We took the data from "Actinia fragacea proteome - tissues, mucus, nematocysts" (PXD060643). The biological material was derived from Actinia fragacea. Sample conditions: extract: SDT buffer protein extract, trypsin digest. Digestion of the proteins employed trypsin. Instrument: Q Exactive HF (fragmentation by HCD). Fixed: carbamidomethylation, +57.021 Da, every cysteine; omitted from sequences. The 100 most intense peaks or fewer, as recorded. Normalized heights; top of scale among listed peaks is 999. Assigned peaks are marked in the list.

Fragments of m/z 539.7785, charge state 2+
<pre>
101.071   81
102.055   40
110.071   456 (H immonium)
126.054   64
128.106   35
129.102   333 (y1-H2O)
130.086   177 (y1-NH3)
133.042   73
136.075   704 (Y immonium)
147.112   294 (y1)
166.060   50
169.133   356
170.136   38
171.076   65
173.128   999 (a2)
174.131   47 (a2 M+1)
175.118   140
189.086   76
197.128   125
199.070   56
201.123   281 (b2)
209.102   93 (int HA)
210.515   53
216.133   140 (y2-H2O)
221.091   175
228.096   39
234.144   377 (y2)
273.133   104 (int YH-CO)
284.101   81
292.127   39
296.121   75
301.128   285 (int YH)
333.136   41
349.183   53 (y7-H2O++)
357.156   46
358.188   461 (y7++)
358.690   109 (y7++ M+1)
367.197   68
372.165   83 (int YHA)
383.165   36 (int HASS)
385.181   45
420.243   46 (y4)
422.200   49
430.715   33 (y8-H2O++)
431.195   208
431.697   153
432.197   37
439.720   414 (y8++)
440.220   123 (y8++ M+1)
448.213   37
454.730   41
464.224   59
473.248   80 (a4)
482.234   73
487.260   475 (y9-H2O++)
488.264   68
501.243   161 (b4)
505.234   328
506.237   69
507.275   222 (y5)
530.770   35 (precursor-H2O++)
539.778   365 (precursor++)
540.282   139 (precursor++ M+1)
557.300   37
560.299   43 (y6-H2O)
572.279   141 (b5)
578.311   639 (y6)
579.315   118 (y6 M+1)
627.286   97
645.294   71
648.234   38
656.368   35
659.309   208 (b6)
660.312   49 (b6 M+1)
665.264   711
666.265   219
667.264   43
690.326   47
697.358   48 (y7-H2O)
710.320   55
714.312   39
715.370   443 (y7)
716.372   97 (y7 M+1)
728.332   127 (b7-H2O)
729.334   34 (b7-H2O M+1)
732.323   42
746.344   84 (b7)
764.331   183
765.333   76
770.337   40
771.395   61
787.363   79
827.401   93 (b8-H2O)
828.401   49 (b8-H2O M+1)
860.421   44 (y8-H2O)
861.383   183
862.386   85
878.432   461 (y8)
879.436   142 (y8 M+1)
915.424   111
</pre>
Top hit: SIYHASSVSK - very high
Modified residues: none
Theoretical neutral mass: 1077.5455 Da
Intensity explained: 66%
Backbone bonds with an ion: 8 of 9
Protein: Dolichyl-diphosphooligosaccharide--protein glycosyltransferase subunit 2 (LOC116290094, A0A6P8HJS3)
Residues: 86-95